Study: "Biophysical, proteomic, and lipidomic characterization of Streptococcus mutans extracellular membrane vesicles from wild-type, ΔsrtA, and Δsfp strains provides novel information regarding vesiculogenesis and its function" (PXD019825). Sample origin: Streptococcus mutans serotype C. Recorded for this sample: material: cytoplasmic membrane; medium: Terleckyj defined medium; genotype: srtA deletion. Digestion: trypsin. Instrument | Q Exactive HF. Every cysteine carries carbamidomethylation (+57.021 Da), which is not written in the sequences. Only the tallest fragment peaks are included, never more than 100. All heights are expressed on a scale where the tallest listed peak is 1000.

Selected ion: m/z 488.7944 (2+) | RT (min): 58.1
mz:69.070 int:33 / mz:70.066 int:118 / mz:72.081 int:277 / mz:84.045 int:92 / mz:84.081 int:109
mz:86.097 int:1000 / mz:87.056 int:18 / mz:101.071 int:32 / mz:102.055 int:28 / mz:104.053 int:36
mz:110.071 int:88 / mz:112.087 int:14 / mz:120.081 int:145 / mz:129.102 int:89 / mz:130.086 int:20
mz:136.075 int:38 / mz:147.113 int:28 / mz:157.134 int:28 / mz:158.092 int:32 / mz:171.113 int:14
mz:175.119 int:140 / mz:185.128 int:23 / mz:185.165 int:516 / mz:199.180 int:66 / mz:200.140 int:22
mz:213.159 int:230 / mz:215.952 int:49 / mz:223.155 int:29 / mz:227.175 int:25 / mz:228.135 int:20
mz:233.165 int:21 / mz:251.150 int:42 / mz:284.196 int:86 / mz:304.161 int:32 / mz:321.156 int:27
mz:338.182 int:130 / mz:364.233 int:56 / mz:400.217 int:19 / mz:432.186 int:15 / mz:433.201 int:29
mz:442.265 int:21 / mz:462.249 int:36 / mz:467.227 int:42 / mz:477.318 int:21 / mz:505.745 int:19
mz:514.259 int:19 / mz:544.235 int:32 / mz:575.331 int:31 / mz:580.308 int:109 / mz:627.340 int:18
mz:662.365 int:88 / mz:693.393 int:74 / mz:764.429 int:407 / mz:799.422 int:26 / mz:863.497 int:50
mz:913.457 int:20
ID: IVALIEYR - almost certain, 99%
Modifications: none | Molecular formula: C46H77N11O12 | Precursor mass error: -1.1 ppm | Backbone bonds with an ion: 7 of 7 | Protein's organism: Streptococcus mutans | Observed mass: 975.574 Da
What each peak is: Imm-V (72.081), Imm-E-H2O (84.045), Imm-L/I (86.097), Imm-E (102.055), Imm-R-NH3 (112.087), Imm-Y (136.075), AL-CO internal (157.134), y1-NH3 (158.092), VA internal (171.113), y1 (175.119), AL internal (185.128), a2 (185.165), LI-CO internal (199.180), b2 (213.159), LI internal (227.175), b3 (284.196), y2-NH3 (321.156), y2 (338.182), y3 (467.227), y4 (580.308), y5 (693.393), y6 (764.429), y7 (863.497)
Apparently also in the isolation window: LVLINNHSLGMVR (3+), giving y4 (462.249), y5 (575.331), y6 (662.365), y7 (799.422)